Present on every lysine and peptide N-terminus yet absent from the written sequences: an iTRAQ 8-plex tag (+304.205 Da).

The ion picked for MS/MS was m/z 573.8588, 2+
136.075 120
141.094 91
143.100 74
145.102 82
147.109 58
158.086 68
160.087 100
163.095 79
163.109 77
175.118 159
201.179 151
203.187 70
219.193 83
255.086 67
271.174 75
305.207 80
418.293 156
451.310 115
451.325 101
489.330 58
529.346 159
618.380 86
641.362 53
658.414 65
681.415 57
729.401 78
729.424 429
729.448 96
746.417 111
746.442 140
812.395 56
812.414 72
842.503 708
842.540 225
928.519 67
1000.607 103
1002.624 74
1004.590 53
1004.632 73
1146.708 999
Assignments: 175.118 [y1], 271.174 [y2-NH3], 418.293 [b1], 489.330 [b2], 529.346 [y5], 618.380 [b3], 641.362 [y6-NH3], 729.424 [y7], 746.442 [b5], 1146.708 [precursor]
Candidate sequences:
* IAEAGIIR: 99%
Modified residues: only the fixed ones
Formula: C44[13C]7H91N14[15N]O14
Calculated monoisotopic mass: 1145.7075 Da
Error: -3.9 ppm
Backbone bonds with an ion: 5 of 7
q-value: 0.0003
From protein: Aminotransferase (TEU_00135, A0A097QQV8)
Protein positions: 136-143
Protein's organism: Thermococcus eurythermalis
Observed mass: 1145.703 Da
Order not shown by the fragments: A4-G5

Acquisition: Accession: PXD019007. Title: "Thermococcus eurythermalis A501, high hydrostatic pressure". The biological source of the sample is Thermococcus eurythermalis. Recorded for this sample: strain: A501; material: cells; medium: Thermococcales rich medium; genome: CP008887-CP008888. The peptides result from digestion with trypsin. The mass spectrometer used for acquisition was TripleTOF 5600.